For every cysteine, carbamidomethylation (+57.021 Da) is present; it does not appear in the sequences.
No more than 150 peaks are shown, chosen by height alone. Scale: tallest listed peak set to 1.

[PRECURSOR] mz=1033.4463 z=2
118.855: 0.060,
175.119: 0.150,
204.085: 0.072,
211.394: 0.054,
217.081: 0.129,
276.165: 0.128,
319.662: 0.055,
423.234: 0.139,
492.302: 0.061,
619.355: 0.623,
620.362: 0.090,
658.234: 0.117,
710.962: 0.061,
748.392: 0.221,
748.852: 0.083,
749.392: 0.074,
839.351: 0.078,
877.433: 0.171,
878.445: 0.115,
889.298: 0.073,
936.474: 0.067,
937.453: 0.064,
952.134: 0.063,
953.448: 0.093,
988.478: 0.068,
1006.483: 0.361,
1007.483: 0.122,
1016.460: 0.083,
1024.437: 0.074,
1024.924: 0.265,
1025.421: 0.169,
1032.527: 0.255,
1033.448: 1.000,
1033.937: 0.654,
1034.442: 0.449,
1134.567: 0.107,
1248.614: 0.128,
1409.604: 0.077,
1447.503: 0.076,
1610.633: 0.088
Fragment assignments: y1+ +R = 175.12, y2+ +T = 276.17, y3+ +F = 423.23, y5+ +PV = 619.36, y6+ +E = 748.39, y7+ +E = 877.43, y8+ +E = 1006.48, y9+ +K = 1134.57, y10+ +N = 1248.61, b6+ = 658.23, b12+ = 1447.50, y8-H2O+ = 988.48, precursor-H2O++ = 1024.44, precursor-NH3++ = 1024.92, int. ES = 217.08, y5+ isotope = 620.36, y6+ isotope = 749.39, y8+ isotope = 1007.48, precursor-NH3++ isotope = 1025.42
ID: (pyro)-QESENSCNKEEEPVFTR
Estimated confidence: 99%
Other contenders: none
Modified residues: cyclisation to pyroglutamate on the N-terminus
Chemical formula: C84H128N24O35S
Calculated mass: 2064.8695 Da
Matched intensity: 47%
Backbone bonds with an ion: 10 of 16
Protein match: Protein PRRC2C (PRRC2C, Q9Y520)
Position in protein: 614-630

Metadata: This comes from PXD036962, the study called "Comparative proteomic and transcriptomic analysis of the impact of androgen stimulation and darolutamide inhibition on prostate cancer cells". Sampled organism(s): Homo sapiens. Sample details: strain: VCaP; material: prostate cancer cell line. Proteins were digested with trypsin. Mass spectrometer Q Exactive Plus, fragmentation HCD.